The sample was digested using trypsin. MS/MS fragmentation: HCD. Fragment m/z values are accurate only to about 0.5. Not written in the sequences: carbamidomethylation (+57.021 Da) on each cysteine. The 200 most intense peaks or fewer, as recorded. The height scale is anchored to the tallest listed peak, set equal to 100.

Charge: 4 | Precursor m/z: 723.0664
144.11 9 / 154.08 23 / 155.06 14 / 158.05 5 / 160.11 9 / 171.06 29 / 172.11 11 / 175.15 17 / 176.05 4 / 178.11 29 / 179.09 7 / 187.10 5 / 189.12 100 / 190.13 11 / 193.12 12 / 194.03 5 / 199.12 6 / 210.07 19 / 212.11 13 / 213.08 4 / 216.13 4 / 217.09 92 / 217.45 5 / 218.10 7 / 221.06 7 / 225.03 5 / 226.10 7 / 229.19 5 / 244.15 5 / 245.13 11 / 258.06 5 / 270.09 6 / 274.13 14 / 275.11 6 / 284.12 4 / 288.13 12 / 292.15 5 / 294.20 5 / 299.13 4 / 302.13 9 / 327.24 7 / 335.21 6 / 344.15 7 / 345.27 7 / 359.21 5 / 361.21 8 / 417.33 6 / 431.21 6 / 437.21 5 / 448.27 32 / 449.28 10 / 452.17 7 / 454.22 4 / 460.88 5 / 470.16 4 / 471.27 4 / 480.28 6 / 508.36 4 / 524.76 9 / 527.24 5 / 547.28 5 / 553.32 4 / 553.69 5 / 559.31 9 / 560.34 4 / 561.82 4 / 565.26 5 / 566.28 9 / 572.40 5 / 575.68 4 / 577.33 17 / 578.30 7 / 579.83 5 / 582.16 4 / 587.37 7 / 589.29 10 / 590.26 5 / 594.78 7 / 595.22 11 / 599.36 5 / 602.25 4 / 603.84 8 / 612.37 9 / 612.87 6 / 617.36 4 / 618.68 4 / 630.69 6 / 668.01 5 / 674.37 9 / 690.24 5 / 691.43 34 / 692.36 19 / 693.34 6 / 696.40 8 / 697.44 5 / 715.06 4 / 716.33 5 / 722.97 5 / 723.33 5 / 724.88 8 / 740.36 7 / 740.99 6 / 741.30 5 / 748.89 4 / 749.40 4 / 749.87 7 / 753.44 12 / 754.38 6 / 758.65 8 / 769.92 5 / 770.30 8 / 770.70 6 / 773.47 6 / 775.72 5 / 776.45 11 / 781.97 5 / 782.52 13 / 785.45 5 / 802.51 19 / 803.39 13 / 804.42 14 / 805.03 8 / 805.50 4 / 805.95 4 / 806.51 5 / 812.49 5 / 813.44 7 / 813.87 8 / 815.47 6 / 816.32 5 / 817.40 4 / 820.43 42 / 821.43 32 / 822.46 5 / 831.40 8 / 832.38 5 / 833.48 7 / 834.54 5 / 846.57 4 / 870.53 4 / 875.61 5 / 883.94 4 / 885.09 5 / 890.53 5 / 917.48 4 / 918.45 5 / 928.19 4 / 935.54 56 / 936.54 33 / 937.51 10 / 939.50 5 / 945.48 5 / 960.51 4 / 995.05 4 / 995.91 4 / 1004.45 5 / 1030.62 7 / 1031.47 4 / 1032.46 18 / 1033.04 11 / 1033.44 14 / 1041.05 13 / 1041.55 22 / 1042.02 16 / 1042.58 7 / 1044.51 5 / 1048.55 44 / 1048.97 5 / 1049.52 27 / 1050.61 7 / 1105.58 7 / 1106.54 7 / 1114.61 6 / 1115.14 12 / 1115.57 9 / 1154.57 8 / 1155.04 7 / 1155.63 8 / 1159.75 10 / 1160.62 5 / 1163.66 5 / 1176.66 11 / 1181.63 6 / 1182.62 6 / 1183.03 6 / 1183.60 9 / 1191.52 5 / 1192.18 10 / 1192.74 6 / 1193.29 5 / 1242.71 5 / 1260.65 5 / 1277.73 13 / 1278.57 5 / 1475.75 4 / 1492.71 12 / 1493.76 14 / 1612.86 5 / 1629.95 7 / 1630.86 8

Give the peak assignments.
175.15 is y1+ +R, 361.21 is y2+ +W, 448.27 is y3+ +S, 577.33 is y4+ +E, 691.43 is y5+ +N, 820.43 is y6+ +E, 935.54 is y7+ +D, 1048.55 is y8+ +L, 524.76 is y8++, 1176.66 is y9+ +Q, 1277.73 is y10+ +T, 1492.71 is y12+ +SQ, 883.94 is y14++ +HH, 1041.05 is y17++ +GQE, 217.09 is b2+ +SE, 288.13 is b3+ +A, 345.27 is b4+ +G, 508.36 is b5+ +Y, 565.26 is b6+ +G, 559.31 is y4-H2O+, 674.37 is y5-NH3+, 199.12 is b2-H2O+, 547.28 is b6-H2O+, 189.12 is a2+, 449.28 is y3+ 13C, 578.30 is y4+ 13C, 692.36 is y5+ 13C, 936.54 is y7+ 13C, 1278.57 is y10+ 13C

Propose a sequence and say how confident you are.
SEAGYGPFGQEHHSQTQLDENESWR
Assignment confidence: 99%